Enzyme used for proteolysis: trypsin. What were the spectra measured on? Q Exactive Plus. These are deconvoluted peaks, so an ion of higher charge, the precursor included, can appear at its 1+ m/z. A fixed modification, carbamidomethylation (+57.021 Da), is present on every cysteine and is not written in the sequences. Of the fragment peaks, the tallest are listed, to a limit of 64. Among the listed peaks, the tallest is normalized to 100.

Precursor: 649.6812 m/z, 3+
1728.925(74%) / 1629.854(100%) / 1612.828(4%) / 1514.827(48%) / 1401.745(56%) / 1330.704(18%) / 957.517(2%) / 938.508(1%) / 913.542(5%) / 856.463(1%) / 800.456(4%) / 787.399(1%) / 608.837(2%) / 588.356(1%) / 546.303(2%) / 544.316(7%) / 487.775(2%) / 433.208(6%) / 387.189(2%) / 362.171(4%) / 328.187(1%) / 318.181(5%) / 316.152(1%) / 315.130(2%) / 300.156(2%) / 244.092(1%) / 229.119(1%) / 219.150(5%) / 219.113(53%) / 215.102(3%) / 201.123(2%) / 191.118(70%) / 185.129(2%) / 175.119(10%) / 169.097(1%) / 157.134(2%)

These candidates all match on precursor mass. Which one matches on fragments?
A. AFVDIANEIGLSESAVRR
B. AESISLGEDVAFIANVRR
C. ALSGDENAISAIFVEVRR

A, peptide AFVDIANEIGLSESAVRR.

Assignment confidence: 0.99
Matched peaks: IA-CO internal 157.134; y1+ 175.119; IA internal 185.129; a2+ 191.118; LS internal 201.123; VD internal 215.102; b2+ 219.113; DI internal 229.119; NE internal 244.092; DIA internal 300.156; ANE internal 315.130; b3+ 318.181; VDI internal 328.187; FVD internal 362.171; GLSE internal 387.189; b4+ 433.208; y9++ 487.775; y10++ 544.316; y5+ 588.356; y11++ 608.837; y7-NH3+ 787.399; y17++ 938.508; y9-NH3+ 957.517; y12+ 1330.704; y13+ 1401.745; y14+ 1514.827; y15-NH3+ 1612.828; y15+ 1629.854; y16+ 1728.925